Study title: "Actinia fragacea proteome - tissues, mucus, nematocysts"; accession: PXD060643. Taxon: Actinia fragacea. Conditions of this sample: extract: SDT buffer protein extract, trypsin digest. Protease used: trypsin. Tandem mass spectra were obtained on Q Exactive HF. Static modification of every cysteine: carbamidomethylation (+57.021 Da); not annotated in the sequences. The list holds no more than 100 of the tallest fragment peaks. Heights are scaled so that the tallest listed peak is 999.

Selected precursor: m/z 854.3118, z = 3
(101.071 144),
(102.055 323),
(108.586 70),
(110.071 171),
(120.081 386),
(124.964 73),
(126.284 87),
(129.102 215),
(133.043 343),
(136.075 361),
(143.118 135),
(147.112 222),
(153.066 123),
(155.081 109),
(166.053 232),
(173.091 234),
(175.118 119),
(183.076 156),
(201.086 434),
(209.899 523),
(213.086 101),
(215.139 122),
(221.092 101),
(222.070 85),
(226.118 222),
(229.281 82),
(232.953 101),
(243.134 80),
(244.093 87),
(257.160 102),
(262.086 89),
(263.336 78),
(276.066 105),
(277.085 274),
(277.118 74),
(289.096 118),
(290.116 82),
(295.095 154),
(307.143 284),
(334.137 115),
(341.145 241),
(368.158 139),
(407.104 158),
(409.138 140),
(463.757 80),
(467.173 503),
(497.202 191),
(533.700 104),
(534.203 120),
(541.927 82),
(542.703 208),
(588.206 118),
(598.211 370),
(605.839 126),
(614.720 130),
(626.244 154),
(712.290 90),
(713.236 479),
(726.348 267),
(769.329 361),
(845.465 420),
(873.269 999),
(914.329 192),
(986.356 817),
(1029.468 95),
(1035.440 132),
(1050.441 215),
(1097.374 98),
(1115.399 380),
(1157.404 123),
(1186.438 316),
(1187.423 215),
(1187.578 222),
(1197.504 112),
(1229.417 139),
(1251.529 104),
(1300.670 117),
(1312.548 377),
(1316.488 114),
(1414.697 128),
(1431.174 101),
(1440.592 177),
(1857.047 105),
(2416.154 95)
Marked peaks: 147.112 = y_1, 307.143 = y_2, 467.173 = y_3, 598.211 = y_4, 713.236 = y_5, 873.269 = y_6, 986.356 = y_7, 1115.399 = y_8, 1186.438 = y_9, 1097.374 = y_17++, 221.092 = b_2, 368.158 = b_3, 497.202 = b_4, 626.244 = b_5, 914.329 = b_7, 129.102 = y_1-H2O, 290.116 = y_2-NH3, 1157.404 = b_9-H2O, 1229.417 = b_10-NH3, 334.137 = int(GFE), 407.104 = int(CDM), 101.071 = Q immonium, 102.055 = E immonium, 120.081 = F immonium, 133.043 = C(cam) immonium, 136.075 = Y immonium
Best candidate: YGFEECQCTAEAELCDMCCK, probability 0.99
Mods: only the fixed ones; Elemental formula: C101H153N27O39S6; Theoretical neutral mass: 2559.9143 Da; Share of listed intensity explained: 46%; Neutral mass: 2559.914 Da